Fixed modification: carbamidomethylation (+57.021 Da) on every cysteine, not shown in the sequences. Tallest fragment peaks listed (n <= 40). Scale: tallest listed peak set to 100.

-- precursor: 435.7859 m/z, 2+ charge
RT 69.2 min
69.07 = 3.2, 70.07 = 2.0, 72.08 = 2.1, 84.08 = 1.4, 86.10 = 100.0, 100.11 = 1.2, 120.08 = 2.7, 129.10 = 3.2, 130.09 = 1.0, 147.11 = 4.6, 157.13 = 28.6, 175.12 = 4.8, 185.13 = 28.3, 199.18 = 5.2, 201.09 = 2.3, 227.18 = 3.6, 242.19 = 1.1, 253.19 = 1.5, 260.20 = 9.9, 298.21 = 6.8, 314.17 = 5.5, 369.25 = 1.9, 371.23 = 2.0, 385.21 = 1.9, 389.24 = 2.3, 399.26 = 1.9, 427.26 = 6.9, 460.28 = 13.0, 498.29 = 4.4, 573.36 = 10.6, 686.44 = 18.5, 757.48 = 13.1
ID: IALIAEIK
Estimated probability: 99%
Modified residues: none | Chemical formula: C41H75N9O11 | Calculated mass: 869.5586 Da | Bond coverage: 7 of 7 | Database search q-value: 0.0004 | Protein: Indole-3-glycerol phosphate synthase (trpC, A0ABX6EKE5) | Measured neutral mass: 869.557 Da | Residues whose order the peaks leave open: none
Assignments:
84.08	imm(K-NH3)
86.10	imm(L/I)
129.10	y1-H2O
130.09	y1-NH3
147.11	y1
157.13	a2
185.13	b2
199.18	internal-LI-CO
201.09	internal-AE
227.18	internal-LI
242.19	y2-H2O
260.20	y2
298.21	b3
314.17	internal-IAE
369.25	internal-ALIA
371.23	y3-H2O
389.24	y3
427.26	internal-LIAE
460.28	y4
573.36	y5
686.44	y6
757.48	y7

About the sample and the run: The sample analysed here came from Methylocystis hydrogenophila. Sample conditions: strain: SC2; material: cells. The protease used was trypsin. Acquisition was done on Q Exactive.